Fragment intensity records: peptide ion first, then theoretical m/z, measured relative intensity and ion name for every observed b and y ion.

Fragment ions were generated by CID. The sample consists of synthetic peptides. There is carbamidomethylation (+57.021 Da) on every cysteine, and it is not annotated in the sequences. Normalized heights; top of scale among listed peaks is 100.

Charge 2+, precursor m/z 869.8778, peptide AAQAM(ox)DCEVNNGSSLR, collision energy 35
271.140 (5) <b3>
288.203 (4) <y2>
342.177 (5) <b4>
375.235 (21) <y3>
462.267 (17) <y4>
488.246 (1) <y9²⁺>
489.213 (11) <b5>
519.289 (36) <y5>
568.262 (1) <y10²⁺>
604.240 (17) <b6>
625.775 (2) <y11²⁺>
633.331 (38) <y6>
699.293 (5) <y12²⁺>
734.811 (8) <y13²⁺>
747.374 (100) <y7>
764.270 (9) <b7>
834.359 (14) <y15²⁺>
846.443 (33) <y8>
893.313 (12) <b8>
975.485 (29) <y9>
992.381 (29) <b9>
1106.424 (9) <b10>
1135.516 (15) <y10>
1220.467 (8) <b11>
1250.543 (19) <y11>
1277.489 (1) <b12>
1364.521 (4) <b13>
1397.578 (6) <y12>
1451.553 (1) <b14>
1468.615 (5) <y13>
1564.637 (2) <b15>

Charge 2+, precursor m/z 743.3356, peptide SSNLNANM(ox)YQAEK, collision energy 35
276.155 (8) <y2>
289.114 (11) <b3>
347.193 (29) <y3>
393.179 (1) <y6²⁺>
402.198 (21) <b4>
450.200 (1) <y7²⁺>
475.251 (18) <y4>
516.241 (16) <b5>
542.740 (6) <y9²⁺>
587.278 (26) <b6>
599.282 (11) <y10²⁺>
638.314 (33) <y5>
656.304 (37) <y11²⁺>
699.820 (6) <y12²⁺>
701.321 (4) <b7>
785.350 (19) <y6>
848.357 (9) <b8>
899.393 (87) <y7>
970.430 (71) <y8>
1011.420 (7) <b9>
1084.473 (100) <y9>
1139.479 (21) <b10>
1197.557 (16) <y10>
1210.516 (10) <b11>
1311.600 (2) <y11>
1339.558 (20) <b12>

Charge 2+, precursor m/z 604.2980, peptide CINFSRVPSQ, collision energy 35
234.108 (4) <y2>
274.122 (12) <b2>
331.161 (61) <y3>
337.185 (1) <y6²⁺>
388.165 (7) <b3>
430.230 (13) <y4>
439.221 (5) <b7²⁺>
467.741 (2) <y8²⁺>
487.747 (9) <b8²⁺>
531.263 (13) <b9²⁺>
535.233 (18) <b4>
586.331 (45) <y5>
622.265 (4) <b5>
673.363 (22) <y6>
778.366 (12) <b6>
820.431 (9) <y7>
877.435 (100) <b7>
934.474 (34) <y8>
974.488 (1) <b8>
1047.558 (1) <y9>
1061.520 (7) <b9>